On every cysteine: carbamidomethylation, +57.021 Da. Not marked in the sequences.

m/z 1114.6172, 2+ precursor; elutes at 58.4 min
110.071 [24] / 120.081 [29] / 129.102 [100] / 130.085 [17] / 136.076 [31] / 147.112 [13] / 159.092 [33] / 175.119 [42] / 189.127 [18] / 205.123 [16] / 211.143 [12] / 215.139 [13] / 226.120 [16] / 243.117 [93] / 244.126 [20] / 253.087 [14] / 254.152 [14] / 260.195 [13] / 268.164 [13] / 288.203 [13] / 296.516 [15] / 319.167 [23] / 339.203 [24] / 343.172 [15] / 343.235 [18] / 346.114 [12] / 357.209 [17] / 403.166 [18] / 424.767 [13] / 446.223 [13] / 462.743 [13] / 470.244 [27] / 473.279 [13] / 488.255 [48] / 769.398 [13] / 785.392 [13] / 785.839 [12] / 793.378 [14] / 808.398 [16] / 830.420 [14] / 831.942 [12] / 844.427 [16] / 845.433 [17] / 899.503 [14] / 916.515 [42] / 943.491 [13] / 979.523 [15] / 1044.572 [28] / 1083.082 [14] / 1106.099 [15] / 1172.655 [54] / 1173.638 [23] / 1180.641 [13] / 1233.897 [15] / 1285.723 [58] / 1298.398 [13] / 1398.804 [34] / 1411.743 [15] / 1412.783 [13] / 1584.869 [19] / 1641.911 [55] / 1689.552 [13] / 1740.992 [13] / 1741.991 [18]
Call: LDKMVGWLLQQSAATLLANR (confidence 99%)
Mods: none
Chemical formula: C99H166N28O28S
Calculated mass: 2227.2147 Da
Mass error: +2.3 ppm
Matched intensity: 42%
Measured neutral mass: 2227.220 Da
Peak identities:
y1: 175.119
y4: 473.279
y9: 916.515
y10: 1044.572
y11: 1172.655
y12: 1285.723
y13: 1398.804
y14: 1584.869
y15: 1641.911
y16: 1740.992
b3: 357.209
b4: 488.255
b7: 830.420
b8: 943.491
y3-NH3: 343.172
y9-NH3: 899.503
b3-H2O: 339.203
b4-H2O: 470.244
precursor-NH3²⁺: 1106.099
TL internal: 215.139
imm. W: 159.092
y16 M+1: 1741.991

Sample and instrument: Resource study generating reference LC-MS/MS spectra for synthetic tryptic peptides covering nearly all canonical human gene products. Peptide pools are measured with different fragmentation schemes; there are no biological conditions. Conditions of this sample: run type: standard. Fragmentation type: HCD. These are synthetic peptides, not a digest.